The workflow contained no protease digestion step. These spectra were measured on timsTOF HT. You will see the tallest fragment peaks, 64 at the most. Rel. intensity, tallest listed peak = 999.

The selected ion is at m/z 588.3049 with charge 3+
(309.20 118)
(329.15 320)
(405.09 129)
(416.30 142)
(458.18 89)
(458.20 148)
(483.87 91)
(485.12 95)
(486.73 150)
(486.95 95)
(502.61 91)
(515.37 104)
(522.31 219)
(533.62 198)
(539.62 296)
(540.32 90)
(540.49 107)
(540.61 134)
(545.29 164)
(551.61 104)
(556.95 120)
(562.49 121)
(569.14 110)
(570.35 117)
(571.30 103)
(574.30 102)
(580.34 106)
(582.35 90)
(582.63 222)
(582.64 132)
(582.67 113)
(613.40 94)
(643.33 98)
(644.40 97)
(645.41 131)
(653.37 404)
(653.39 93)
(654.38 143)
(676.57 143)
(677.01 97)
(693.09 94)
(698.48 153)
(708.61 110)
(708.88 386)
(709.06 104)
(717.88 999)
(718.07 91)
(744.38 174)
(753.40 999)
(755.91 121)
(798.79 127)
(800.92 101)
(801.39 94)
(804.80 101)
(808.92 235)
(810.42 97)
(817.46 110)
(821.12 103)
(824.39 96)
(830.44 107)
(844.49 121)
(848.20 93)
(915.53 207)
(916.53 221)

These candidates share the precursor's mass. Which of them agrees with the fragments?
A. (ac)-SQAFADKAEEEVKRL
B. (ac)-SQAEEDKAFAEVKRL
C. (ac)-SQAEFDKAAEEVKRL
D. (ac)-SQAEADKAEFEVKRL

C fits best.

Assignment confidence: 0.99
Annotated peaks: b3 at 329.15, y3 at 416.30, b4 at 458.18, b9-H2O++ at 486.73, y13+++ at 502.61, y4 at 515.37, y9++ at 522.31, y14+++ at 545.29, precursor-NH3+++ at 582.63, y11++ at 653.37, y12-H2O++ at 708.88, y12++ at 717.88, y13++ at 753.40, y14-NH3++ at 808.92, y7 at 844.49, y8 at 915.53, y8 M+1 at 916.53